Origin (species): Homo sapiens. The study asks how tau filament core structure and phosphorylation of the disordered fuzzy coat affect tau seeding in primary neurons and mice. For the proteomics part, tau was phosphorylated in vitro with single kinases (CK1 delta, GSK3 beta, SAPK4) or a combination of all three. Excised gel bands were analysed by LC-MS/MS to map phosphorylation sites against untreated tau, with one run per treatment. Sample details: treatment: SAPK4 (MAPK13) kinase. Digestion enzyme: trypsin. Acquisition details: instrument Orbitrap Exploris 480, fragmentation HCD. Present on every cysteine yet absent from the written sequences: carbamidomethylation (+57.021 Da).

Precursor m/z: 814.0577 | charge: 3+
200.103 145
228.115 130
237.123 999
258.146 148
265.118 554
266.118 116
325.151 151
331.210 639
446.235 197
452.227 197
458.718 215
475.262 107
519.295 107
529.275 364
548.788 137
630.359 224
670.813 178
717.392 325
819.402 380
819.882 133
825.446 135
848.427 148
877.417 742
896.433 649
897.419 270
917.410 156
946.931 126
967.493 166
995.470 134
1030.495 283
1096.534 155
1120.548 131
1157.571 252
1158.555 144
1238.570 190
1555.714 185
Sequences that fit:
  TYVSPTHVGSGAYGSVCSAIDK(fo)R | 90%
Mods: formylation on K22 | Calculated mass: 2439.1489 Da | Mass error: +1.0 ppm | Explained intensity: 57% | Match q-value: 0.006 | Protein match: Mitogen-activated protein kinase 13 (MAPK13, O15264) | Protein positions: 24-46 | Protein's organism: Homo sapiens | Neutral mass: 2439.151 Da
Assigned peaks:
* 331.210 = y2
* 446.235 = y3
* 630.359 = y5
* 717.392 = y6
* 877.417 = y7
* 1120.548 = y10
* 1555.714 = y15
* 896.433 = y17++
* 995.470 = y19++
* 265.118 = b2
* 1157.571 = b12
* 1030.495 = y20-NH3++
* 237.123 = a2